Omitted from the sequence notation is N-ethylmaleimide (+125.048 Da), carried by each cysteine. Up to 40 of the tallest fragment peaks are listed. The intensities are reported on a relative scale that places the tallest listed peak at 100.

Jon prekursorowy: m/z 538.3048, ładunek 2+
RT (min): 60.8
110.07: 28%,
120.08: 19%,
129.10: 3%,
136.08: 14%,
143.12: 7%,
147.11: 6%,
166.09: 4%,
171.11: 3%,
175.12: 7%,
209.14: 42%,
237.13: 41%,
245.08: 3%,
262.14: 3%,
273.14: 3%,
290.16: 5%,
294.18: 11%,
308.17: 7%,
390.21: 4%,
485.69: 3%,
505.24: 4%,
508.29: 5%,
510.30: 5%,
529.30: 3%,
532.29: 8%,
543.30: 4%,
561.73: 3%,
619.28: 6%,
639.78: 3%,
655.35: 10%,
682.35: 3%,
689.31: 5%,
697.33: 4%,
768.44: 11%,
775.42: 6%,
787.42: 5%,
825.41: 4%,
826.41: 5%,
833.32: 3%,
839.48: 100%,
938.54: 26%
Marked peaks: 175.12 y1 +R | 508.29 y4 +GYL | 655.35 y5 +F | 768.44 y6 +L | 839.48 y7 +A | 938.54 y8 +V | 237.13 b2 +HV | 308.17 b3 +A | 290.16 b3-H2O | 209.14 a2 | 529.30 prec-H2O^2+ | 143.12 internal VA-CO | 171.11 internal VA | 110.07 imm(H) | 120.08 imm(F) | 136.08 imm(Y)
Sequence: HVALFGYLR, firm
Precursor error: -2.2 ppm; Explained intensity: 75%; Bonds covered: 6 of 8; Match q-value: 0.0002; Neutral mass: 1074.595 Da; Stretches of unproven order: G6-L8

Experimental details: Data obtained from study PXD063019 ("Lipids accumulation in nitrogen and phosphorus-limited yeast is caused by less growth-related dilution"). Species listed for the study: Yarrowia lipolytica and Rhodotorula toruloides. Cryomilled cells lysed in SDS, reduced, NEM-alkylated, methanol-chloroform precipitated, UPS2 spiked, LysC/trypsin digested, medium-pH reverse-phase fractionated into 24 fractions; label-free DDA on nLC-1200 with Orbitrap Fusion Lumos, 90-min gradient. Conditions of this sample: strain: IFO0880; material: cells; method: label-free data-dependent acquisition, Orbitrap Fusion Lumos. For digestion, trypsin was used. Which fragmentation method? HCD.